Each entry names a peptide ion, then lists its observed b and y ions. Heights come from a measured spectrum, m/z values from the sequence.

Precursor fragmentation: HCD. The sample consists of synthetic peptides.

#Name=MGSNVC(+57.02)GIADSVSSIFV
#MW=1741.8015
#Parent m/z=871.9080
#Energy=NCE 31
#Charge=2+
• pico 265.155 intens. 999 <y2>
• pico 489.213 intens. 207 <b5>
• pico 649.243 intens. 182 <b6>
• pico 819.349 intens. 313 <b8>
• pico 890.386 intens. 135 <b9>
• pico 1005.413 intens. 150 <b10>
• pico 1092.445 intens. 287 <b11>
• pico 1365.577 intens. 113 <b14>
END

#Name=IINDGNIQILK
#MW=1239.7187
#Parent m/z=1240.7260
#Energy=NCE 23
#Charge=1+
• pico 501.340 intens. 426 <y4>
• pico 740.394 intens. 278 <b7>
• pico 785.488 intens. 999 <y7>
• pico 868.452 intens. 262 <b8>
• pico 981.536 intens. 586 <b9>
• pico 1014.558 intens. 306 <y9>
• pico 1094.620 intens. 665 <b10>
END

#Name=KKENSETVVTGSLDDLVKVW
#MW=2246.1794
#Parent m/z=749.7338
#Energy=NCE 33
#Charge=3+
• pico 129.102 intens. 999 <b2(2+)>
• pico 205.097 intens. 689 <y1>
• pico 257.197 intens. 71 <b2>
• pico 304.166 intens. 332 <y2>
• pico 358.682 intens. 26 <b6(2+)>
• pico 386.240 intens. 32 <b3>
• pico 409.206 intens. 186 <b7(2+)>
• pico 432.261 intens. 682 <y3>
• pico 458.740 intens. 395 <b8(2+)>
• pico 494.279 intens. 144 <y8(2+)>
• pico 508.275 intens. 160 <b9(2+)>
• pico 531.329 intens. 205 <y4>
• pico 558.798 intens. 105 <b10(2+)>
• pico 587.309 intens. 130 <b11(2+)>
• pico 587.315 intens. 130 <b5>
• pico 616.830 intens. 40 <y11(2+)>
• pico 630.825 intens. 73 <b12(2+)>
• pico 687.367 intens. 24 <b13(2+)>
• pico 716.357 intens. 117 <b6>
• pico 744.881 intens. 41 <b14(2+)>
• pico 759.440 intens. 100 <y6>
• pico 802.394 intens. 165 <b15(2+)>
• pico 817.405 intens. 247 <b7>
• pico 858.936 intens. 74 <b16(2+)>
• pico 874.459 intens. 210 <y16(2+)>
• pico 874.467 intens. 210 <y7>
• pico 908.470 intens. 75 <b17(2+)>
• pico 916.473 intens. 500 <b8>
• pico 972.518 intens. 20 <b18(2+)>
• pico 987.551 intens. 75 <y8>
• pico 1015.542 intens. 273 <b9>
• pico 1022.052 intens. 67 <b19(2+)>
• pico 1074.583 intens. 59 <y9>
• pico 1116.589 intens. 62 <b10>
• pico 1131.604 intens. 122 <y10>
• pico 1173.611 intens. 26 <b11>
• pico 1232.652 intens. 101 <y11>
• pico 1260.643 intens. 30 <b12>
• pico 1331.721 intens. 24 <y12>
END